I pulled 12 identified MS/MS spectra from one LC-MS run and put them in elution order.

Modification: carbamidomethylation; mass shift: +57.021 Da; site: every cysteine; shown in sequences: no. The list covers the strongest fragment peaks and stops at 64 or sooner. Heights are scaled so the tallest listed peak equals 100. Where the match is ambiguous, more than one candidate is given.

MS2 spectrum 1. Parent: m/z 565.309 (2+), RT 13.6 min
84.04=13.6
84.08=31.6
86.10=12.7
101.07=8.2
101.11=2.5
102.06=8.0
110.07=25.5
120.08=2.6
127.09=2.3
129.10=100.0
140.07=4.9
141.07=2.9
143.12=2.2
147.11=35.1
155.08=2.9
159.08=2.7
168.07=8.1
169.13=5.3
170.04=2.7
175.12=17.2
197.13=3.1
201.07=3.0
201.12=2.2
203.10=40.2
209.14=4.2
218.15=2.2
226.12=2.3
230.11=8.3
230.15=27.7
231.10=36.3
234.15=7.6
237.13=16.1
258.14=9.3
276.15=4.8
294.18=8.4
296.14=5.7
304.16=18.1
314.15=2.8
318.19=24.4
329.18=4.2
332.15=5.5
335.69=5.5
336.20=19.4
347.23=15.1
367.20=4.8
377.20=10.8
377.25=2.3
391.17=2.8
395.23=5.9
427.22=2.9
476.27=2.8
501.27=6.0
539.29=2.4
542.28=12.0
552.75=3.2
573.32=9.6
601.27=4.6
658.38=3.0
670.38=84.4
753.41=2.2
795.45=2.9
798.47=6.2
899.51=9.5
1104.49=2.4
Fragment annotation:
- 147.11: y1 +K
- 276.15: y2 +E
- 377.20: y3 +T
- 476.27: y4 +V
- 573.32: y5 +P
- 670.38: y6 +P
- 335.69: y6²⁺
- 798.47: y7 +K
- 899.51: y8 +T
- 231.10: b2 +TE
- 332.15: b3 +T
- 753.41: b7
- 129.10: y1-H2O
- 258.14: y2-H2O
- 539.29: b5-H2O
- 203.10: a2
- 294.18: internal PPV
- 395.23: internal PPVT
- 427.22: internal PVTE
- 84.04: imm E-H2O
- 84.08: imm K-NH3
- 101.11: imm K
- 102.06: imm E
Hits:
* TETKPPVTEK, 0.99
Chemical formula: C49H84N12O18
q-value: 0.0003
Order taken from the database: T1-E2

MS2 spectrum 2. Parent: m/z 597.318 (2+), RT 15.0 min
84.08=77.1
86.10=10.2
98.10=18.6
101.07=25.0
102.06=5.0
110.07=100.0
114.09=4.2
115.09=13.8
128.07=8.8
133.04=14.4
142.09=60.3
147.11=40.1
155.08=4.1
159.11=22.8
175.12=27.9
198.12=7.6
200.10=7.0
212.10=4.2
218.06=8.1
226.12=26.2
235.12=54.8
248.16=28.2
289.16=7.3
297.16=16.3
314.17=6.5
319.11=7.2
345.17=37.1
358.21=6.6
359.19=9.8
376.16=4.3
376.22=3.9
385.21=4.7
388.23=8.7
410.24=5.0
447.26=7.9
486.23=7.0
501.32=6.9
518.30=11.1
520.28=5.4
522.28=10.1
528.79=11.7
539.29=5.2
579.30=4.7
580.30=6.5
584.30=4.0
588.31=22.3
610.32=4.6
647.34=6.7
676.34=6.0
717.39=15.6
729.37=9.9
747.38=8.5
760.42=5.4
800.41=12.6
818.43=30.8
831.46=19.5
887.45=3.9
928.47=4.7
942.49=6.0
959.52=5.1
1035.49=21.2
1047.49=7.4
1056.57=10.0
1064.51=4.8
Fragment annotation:
- 147.11: y1 +K
- 248.16: y2 +T
- 376.22: y3 +Q
- 447.26: y4 +A
- 518.30: y5 +A
- 647.34: y6 +E
- 760.42: y7 +L
- 831.46: y8 +A
- 959.52: y9 +Q
- 1056.57: y10 +P
- 528.79: y10²⁺
- 235.12: b2 +HP
- 676.34: b6
- 747.38: b7 +A
- 358.21: y3-H2O
- 359.19: y3-NH3
- 942.49: y9-NH3
- 520.28: y10-NH3²⁺
- 345.17: b3-H2O
- 729.37: b7-H2O
- 800.41: b8-H2O
- 928.47: b9-H2O
- 588.31: parent-H2O²⁺
- 198.12: internal PQ-CO
- 200.10: internal QA
- 226.12: internal PQ
- 297.16: internal PQA
- 314.17: internal ALE
- 385.21: internal ALEA
- 410.24: internal PQAL
- 539.29: internal PQALE
- 610.32: internal PQALEA
- 84.08: imm K-NH3
- 86.10: imm L/I
- 101.07: imm Q
- 102.06: imm E
- 110.07: imm H
Hits:
* HPQALEAAQTK, 0.99
Chemical formula: C51H84N16O17
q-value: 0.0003
Order taken from the database: none

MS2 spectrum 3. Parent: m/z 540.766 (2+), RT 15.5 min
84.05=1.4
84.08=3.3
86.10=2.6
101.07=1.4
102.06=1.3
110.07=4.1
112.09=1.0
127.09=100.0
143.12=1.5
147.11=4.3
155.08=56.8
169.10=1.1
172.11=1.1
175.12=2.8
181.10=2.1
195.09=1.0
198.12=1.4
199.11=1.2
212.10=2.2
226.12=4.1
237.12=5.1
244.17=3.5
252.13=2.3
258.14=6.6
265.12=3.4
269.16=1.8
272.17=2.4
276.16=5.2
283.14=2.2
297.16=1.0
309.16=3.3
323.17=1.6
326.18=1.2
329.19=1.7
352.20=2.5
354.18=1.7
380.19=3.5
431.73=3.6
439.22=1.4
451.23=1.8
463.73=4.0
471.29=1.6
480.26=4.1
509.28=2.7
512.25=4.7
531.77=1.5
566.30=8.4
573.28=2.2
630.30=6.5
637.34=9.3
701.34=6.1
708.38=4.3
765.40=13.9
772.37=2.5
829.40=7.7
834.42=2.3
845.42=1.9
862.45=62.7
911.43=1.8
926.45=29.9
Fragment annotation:
- 175.12: y1 +R
- 272.17: y2 +P
- 329.19: y3 +G
- 573.28: y5 +PM(ox)
- 630.30: y6 +G
- 701.34: y7 +A
- 772.37: y8 +A
- 829.40: y9 +G
- 926.45: y10 +P
- 463.73: y10²⁺
- 512.25: y11²⁺ +P
- 155.08: b2 +GP
- 252.13: b3 +P
- 309.16: b4 +G
- 380.19: b5 +A
- 451.23: b6 +A
- 509.28: y5-CH4SO
- 566.30: y6-CH4SO
- 637.34: y7-CH4SO
- 708.38: y8-CH4SO
- 765.40: y9-CH4SO
- 862.45: y10-CH4SO
- 431.73: y10-CH4SO²⁺
- 480.26: y11-CH4SO²⁺
- 127.09: a2
- 352.20: a5
- 226.12: internal PGA
- 297.16: internal PGAA
- 323.17: internal PPGA
- 354.18: internal PGAAG
- 112.09: imm R-NH3
Hits:
* GPPGAAGPM(ox)GPR, 0.99
Chemical formula: C45H73N15O14S
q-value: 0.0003
Organism: Canis lupus
Order taken from the database: P8-M9

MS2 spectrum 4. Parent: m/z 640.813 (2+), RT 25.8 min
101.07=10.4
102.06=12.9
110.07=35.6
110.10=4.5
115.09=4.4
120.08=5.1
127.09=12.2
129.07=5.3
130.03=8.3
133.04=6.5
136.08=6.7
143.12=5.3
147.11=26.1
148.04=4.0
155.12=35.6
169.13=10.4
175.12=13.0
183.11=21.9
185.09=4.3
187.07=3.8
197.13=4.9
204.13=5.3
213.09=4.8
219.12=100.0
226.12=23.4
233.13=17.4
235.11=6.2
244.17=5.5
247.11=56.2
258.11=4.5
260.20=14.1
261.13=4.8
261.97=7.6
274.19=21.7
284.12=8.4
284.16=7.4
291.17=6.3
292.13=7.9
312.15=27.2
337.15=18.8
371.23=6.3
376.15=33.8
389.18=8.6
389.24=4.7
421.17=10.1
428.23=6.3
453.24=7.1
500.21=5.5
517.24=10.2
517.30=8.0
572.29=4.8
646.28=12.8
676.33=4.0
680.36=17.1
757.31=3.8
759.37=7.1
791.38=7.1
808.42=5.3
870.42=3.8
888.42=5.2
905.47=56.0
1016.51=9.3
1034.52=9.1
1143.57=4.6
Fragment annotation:
- 147.11: y1 +K
- 260.20: y2 +L
- 389.24: y3 +E
- 517.30: y4 +Q
- 680.36: y5 +Y
- 808.42: y6 +Q
- 905.47: y7 +P
- 453.24: y7²⁺
- 1034.52: y8 +E
- 247.11: b2 +M(ox)V
- 376.15: b3 +E
- 371.23: y3-H2O
- 1016.51: y8-H2O
- 183.11: b2-CH4SO
- 312.15: b3-CH4SO
- 219.12: a2
- 226.12: internal PQ
- 258.11: internal QE
- 292.13: internal QY
- 389.18: internal PQY
- 421.17: internal YQE
- 517.24: internal PQYQ
- 646.28: internal PQYQE
- 759.37: internal PQYQEL
- 101.07: imm Q
- 102.06: imm E
- 136.08: imm Y
Hits:
* M(ox)VEPQYQELK, 0.99
Chemical formula: C56H89N13O19S
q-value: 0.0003
Order taken from the database: M1-V2

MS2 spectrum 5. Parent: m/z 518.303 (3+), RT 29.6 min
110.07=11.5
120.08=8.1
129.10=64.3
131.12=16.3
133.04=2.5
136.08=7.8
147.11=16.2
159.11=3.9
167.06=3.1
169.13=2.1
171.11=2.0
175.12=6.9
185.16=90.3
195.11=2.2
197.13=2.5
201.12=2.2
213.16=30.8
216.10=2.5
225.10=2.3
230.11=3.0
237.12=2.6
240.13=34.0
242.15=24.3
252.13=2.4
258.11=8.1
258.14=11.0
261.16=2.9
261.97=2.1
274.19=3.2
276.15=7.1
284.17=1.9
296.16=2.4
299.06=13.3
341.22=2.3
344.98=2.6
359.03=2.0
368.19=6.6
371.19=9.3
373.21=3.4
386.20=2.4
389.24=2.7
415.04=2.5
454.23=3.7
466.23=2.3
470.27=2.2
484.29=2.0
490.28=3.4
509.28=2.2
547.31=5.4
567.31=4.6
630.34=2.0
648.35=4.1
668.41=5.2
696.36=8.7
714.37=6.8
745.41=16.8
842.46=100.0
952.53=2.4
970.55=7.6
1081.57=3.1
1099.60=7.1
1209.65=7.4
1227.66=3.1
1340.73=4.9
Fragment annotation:
- 147.11: y1 +K
- 276.15: y2 +E
- 389.24: y3 +L
- 547.31: y5 +GT
- 648.35: y6 +T
- 745.41: y7 +P
- 373.21: y7²⁺
- 842.46: y8 +P
- 970.55: y9 +K
- 1099.60: y10 +E
- 1227.66: y11 +Q
- 1340.73: y12 +L
- 213.16: b2 +LV
- 129.10: y1-H2O
- 258.14: y2-H2O
- 1209.65: y11-H2O
- 185.16: a2
- 195.11: internal PP
- 230.11: internal QE-CO
- 242.15: internal LQ
- 258.11: internal QE
- 296.16: internal PPT
- 341.22: internal VLQ
- 368.19: internal QEK-H2O
- 371.19: internal LQE
- 386.20: internal QEK
- 454.23: internal PPTGT
- 567.31: internal PPTGTL
Hits:
* LVLQEKPPTGTLEK, 0.99
Chemical formula: C70H121N17O22
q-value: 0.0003
Order taken from the database: L1-V2, G10-T11

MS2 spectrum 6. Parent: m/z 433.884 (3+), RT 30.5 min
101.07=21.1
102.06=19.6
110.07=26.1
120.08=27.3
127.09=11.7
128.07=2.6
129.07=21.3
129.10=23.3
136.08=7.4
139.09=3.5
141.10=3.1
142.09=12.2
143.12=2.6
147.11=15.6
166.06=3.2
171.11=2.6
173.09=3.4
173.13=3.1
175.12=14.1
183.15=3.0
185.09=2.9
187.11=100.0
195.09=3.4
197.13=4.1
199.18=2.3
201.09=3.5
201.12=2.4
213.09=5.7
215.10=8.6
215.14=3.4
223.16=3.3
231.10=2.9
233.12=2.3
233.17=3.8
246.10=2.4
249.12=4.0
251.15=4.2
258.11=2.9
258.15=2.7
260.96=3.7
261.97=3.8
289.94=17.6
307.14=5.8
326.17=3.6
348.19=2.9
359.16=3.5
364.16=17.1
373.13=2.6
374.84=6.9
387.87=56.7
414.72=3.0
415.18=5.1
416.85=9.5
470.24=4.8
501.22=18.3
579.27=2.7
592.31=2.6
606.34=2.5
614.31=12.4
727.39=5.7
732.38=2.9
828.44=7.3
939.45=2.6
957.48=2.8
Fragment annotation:
- 147.11: y1 +K
- 307.14: y2 +C
- 364.16: y3 +G
- 501.22: y4 +H
- 614.31: y5 +L
- 727.39: y6 +L
- 828.44: y7 +T
- 414.72: y7²⁺
- 957.48: y8 +E
- 215.10: b2 +DV
- 129.10: y1-H2O
- 470.24: y8-H2O²⁺
- 187.11: a2
- 258.11: internal GAE
- 359.16: internal GAET
- 102.06: imm E
- 110.07: imm H
Hits:
* DVGAETLLHGCK, 0.99
Chemical formula: C54H90N16O19S
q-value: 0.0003
Organism: Canis lupus
Order taken from the database: D1-V2, G3-A4

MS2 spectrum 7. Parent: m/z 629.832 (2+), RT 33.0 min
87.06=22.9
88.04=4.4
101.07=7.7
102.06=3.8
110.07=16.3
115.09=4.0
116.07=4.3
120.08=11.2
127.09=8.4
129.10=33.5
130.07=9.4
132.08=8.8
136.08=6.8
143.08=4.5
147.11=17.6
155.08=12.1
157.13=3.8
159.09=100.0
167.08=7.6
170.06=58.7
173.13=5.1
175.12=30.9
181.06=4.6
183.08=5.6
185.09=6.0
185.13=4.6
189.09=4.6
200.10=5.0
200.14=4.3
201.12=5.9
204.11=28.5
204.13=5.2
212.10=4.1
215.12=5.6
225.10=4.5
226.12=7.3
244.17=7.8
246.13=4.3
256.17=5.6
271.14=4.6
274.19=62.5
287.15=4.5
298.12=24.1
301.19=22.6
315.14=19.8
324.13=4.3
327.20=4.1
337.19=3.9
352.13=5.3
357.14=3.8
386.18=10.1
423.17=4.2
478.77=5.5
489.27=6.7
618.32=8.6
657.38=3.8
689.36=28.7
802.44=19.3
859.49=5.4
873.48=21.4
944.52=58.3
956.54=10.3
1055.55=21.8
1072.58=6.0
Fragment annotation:
- 175.12: y1 +R
- 274.19: y2 +V
- 618.32: y5 +QTD
- 802.44: y7 +LA
- 873.48: y8 +A
- 944.52: y9 +A
- 1072.58: y10 +Q
- 315.14: b2 +WQ
- 386.18: b3 +A
- 1055.55: y10-NH3
- 298.12: b2-NH3
- 287.15: a2
- 115.09: internal AA-CO
- 143.08: internal AA
- 157.13: internal AL-CO
- 185.13: internal AL
- 200.10: internal QA
- 256.17: internal AAL
- 271.14: internal QAA
- 327.20: internal AALA
- 88.04: imm D
- 101.07: imm Q
- 159.09: imm W
Hits:
* WQAALAQTDVR, 0.99
Chemical formula: C55H87N17O17
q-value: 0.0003
Organism: Canis lupus
Order taken from the database: L5-A6, Q7-D9

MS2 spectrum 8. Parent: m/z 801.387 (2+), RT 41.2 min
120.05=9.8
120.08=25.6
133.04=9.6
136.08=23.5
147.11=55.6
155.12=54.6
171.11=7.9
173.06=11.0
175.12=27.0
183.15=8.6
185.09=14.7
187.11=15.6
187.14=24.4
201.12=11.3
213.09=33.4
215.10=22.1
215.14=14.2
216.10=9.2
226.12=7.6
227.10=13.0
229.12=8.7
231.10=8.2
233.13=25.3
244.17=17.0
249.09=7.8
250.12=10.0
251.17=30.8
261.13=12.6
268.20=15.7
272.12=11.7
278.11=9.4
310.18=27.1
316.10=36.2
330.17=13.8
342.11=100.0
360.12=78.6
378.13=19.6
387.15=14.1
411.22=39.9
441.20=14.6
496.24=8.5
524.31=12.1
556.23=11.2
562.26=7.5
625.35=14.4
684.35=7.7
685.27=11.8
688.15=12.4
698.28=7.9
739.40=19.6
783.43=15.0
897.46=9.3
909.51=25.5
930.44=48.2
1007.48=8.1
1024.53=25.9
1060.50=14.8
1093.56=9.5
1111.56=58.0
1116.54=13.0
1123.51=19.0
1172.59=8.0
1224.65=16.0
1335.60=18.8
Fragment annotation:
- 147.11: y1 +K
- 310.18: y2 +Y
- 411.22: y3 +T
- 524.31: y4 +L
- 625.35: y5 +T
- 739.40: y6 +N
- 909.51: y8 +GL
- 1024.53: y9 +D
- 1111.56: y10 +S
- 1224.65: y11 +L
- 231.10: b2 +ET
- 378.13: b3 +M(ox)
- 1093.56: y10-H2O
- 213.09: b2-H2O
- 360.12: b3-H2O
- 136.08: imm Y
Hits:
* ETM(ox)LSDGLNTLTYK, 0.99
Chemical formula: C68H112N16O26S
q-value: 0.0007
Organism: Canis lupus
Order taken from the database: E1-T2, G7-L8

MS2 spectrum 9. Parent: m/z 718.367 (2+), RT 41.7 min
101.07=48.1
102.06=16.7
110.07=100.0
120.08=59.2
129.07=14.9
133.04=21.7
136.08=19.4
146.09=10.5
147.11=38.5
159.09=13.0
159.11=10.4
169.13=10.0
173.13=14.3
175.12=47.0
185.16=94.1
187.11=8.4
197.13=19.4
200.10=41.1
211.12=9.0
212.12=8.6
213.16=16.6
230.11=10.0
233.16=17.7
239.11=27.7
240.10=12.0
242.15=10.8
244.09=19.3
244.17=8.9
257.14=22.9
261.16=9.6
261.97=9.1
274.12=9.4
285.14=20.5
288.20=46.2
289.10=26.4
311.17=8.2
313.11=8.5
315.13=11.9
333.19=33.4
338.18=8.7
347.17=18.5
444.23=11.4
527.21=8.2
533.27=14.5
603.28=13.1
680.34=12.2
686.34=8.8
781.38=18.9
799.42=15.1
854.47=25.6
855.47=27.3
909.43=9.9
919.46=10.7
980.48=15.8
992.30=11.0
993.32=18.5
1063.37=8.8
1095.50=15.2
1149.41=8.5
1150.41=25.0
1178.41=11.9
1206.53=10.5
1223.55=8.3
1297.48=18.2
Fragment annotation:
- 147.11: y1 +K
- 333.19: y2 +W
- 533.27: y4 +AE
- 680.34: y5 +F
- 781.38: y6 +T
- 980.48: y8 +AQ
- 1095.50: y9 +D
- 213.16: b2 +VI
- 444.23: y3-H2O
- 1206.53: y10-NH3
- 603.28: y10-H2O²⁺
- 185.16: a2
- 315.13: internal QDA
- 101.07: imm Q
- 102.06: imm E
- 120.08: imm F
- 159.09: imm W
Hits:
* VIQDAQTFAEWK, 0.99
Chemical formula: C66H98N16O20
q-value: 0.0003
Organism: Canis lupus
Order taken from the database: V1-I2, A5-Q6, A9-E10

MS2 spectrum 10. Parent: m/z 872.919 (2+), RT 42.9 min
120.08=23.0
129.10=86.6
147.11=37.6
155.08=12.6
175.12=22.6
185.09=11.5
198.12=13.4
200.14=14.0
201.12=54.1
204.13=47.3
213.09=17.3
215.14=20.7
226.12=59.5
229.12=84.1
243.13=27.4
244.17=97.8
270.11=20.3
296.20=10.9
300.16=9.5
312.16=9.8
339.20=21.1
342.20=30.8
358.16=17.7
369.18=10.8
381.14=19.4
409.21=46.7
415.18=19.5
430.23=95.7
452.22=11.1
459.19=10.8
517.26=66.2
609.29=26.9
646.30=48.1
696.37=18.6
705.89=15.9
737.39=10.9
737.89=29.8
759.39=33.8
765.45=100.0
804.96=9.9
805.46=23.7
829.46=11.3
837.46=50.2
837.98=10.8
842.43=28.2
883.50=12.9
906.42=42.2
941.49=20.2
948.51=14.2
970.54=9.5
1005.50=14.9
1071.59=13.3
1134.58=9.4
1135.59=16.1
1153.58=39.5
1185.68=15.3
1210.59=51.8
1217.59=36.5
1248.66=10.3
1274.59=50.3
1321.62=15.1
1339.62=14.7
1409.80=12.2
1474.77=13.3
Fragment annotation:
- 147.11: y1 +K
- 204.13: y2 +G
- 430.23: y4 +PE
- 517.26: y5 +S
- 646.30: y6 +E
- 759.39: y7 +I
- 906.42: y8 +M(ox)
- 1005.50: y9 +V
- 609.29: y11²⁺ +PD
- 1274.59: y12 +G
- 229.12: b2 +LD
- 342.20: b3 +I
- 129.10: y1-H2O
- 842.43: y8-CH4SO
- 941.49: y9-CH4SO
- 1153.58: y11-CH4SO
- 1210.59: y12-CH4SO
- 201.12: a2
- 270.11: internal GPD
- 300.16: internal IEG
- 312.16: internal PDV
- 358.16: internal DIE
- 369.18: internal GPDV
- 415.18: internal DIEG
- 459.19: internal PDVM(ox)
Hits:
* LDIEGPDVM(ox)IESPEGK, 0.99
Chemical formula: C74H121N17O29S
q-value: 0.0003
Organism: Canis lupus
Order taken from the database: L1-D2, P6-D7, P13-E14

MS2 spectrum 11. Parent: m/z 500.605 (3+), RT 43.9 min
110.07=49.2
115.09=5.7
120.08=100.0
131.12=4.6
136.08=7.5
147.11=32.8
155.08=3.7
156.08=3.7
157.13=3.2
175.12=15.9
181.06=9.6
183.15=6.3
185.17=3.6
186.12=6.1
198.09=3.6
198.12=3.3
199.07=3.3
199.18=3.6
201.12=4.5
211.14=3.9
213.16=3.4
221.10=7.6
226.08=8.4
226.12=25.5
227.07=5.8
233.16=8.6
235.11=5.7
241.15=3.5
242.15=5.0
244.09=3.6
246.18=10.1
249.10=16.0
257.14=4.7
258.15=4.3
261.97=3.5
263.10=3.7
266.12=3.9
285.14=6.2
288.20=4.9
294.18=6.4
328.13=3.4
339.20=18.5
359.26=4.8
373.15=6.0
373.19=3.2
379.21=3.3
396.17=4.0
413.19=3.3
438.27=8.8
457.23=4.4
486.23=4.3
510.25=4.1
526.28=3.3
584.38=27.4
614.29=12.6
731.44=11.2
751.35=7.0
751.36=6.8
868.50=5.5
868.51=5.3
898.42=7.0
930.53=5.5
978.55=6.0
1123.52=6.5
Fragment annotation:
- 147.11: y1 +K
- 246.18: y2 +V
- 359.26: y3 +I
- 584.38: y5 +PQ
- 731.44: y6 +F
- 868.50: y7 +H
- 244.09: b2 +QD
- 226.08: b2-H2O
- 227.07: b2-NH3
- 373.15: b3-H2O
- 486.23: b4-H2O
- 614.29: b5-H2O
- 751.35: b6-H2O
- 898.42: b7-H2O
- 1123.52: b9-H2O
- 185.17: internal IV-CO
- 198.12: internal PQ-CO
- 213.16: internal IV
- 226.12: internal PQ
- 235.11: internal DF-CO
- 242.15: internal IQ
- 257.14: internal HF-CO
- 263.10: internal DF
- 266.12: internal QH
- 285.14: internal HF
- 339.20: internal PQI
- 373.19: internal FPQ
- 379.21: internal IQH
- 413.19: internal QHF
- 438.27: internal PQIV
- 510.25: internal QHFP
- 526.28: internal FIQH
- 110.07: imm H
- 120.08: imm F
Hits:
* QDFIQHFPQIVK, 0.99
Chemical formula: C71H106N18O18
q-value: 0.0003
Organism: Canis lupus
Order taken from the database: Q1-D2, F3-Q5, P8-Q9

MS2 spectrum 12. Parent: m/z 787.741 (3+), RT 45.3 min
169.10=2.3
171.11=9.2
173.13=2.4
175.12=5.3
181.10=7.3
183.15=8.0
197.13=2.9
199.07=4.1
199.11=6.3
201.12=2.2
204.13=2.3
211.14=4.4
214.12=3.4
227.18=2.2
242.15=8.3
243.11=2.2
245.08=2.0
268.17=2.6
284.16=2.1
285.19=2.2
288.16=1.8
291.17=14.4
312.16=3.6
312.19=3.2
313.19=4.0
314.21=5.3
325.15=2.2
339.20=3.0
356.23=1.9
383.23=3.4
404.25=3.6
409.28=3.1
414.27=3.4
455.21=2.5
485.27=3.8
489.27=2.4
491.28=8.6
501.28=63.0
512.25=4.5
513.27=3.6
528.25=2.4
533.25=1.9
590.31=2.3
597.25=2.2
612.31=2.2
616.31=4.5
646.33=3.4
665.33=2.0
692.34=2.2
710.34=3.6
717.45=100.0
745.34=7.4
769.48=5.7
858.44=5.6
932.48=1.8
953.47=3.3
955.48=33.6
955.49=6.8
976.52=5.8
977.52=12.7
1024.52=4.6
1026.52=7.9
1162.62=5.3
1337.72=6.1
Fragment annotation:
- 175.12: y1 +R
- 501.28: y5
- 616.31: y6 +D
- 745.34: y7 +E
- 858.44: y8 +L
- 955.48: y9 +P
- 1026.52: y10 +A
- 1337.72: y13 +PTL
- 171.11: b2 +GL
- 242.15: b3 +A
- 313.19: b4 +A
- 513.27: b6 +AE
- 953.47: b11
- 1024.52: b12 +A
- 612.31: y12-NH3²⁺
- 285.19: a4
- 485.27: a6
- 214.12: internal AAA
- 243.11: internal ANG
- 312.19: internal PTL
- 383.23: internal APTL
- 455.21: internal PLED
- 512.25: internal PTANGA
Hits:
* GLAAAEPTANGAPTLAPLEDPGATR, 0.99
Chemical formula: C101H165N29O36
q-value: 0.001
Organism: Canis lupus
Order taken from the database: G1-L2, A5-E6, P7-G11, P13-L15, P21-T24

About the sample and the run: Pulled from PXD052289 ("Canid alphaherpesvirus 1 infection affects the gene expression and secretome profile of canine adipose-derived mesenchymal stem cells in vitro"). The sample was prepared from Canis lupus familiaris. The study asks how infection with canid alphaherpesvirus 1 changes canine adipose-derived mesenchymal stem cells. Cells from six donor dogs were left uninfected or infected, and the proteins they secreted into serum-free medium over 48 hours were profiled by label-free LC-MS/MS. Conditions of this sample: material: secretome (conditioned medium) of adipose-derived mesenchymal stem cells; medium: DMEM low glucose. Digestion enzyme: trypsin. These spectra were measured on Q Exactive Plus.